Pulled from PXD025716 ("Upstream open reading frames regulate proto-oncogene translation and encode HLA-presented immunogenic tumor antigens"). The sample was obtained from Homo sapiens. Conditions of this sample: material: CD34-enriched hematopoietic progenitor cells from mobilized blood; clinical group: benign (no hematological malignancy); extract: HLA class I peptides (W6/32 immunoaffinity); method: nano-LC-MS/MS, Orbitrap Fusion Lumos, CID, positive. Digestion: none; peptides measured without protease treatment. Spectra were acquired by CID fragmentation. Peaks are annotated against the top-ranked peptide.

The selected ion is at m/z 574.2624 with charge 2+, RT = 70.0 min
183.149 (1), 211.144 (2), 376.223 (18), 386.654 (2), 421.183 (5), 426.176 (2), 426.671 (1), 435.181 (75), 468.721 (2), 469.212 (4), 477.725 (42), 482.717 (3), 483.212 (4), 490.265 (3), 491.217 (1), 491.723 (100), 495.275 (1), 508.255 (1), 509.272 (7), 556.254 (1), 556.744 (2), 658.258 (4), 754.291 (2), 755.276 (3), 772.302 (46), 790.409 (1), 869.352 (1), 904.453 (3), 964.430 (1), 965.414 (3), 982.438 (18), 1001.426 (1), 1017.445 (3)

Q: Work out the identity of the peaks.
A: y3 +PLF (376.223); y4 +N (490.265); b5 (658.258); b6 +N (772.302); b7 +P (869.352); b8 +L (982.438); b6-18 (754.291); b6-17 (755.276); b8-18 (964.430); b8-17 (965.414)

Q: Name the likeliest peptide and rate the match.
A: QWNNDNPLF
Chance of being right: 0.99

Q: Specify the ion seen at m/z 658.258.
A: The ion b5 accounts for m/z 658.258: the first 5 residues (QWNND), charge 1+.

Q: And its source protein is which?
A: Integrin beta-2 (ITGB2, P05107), residues 746 to 754.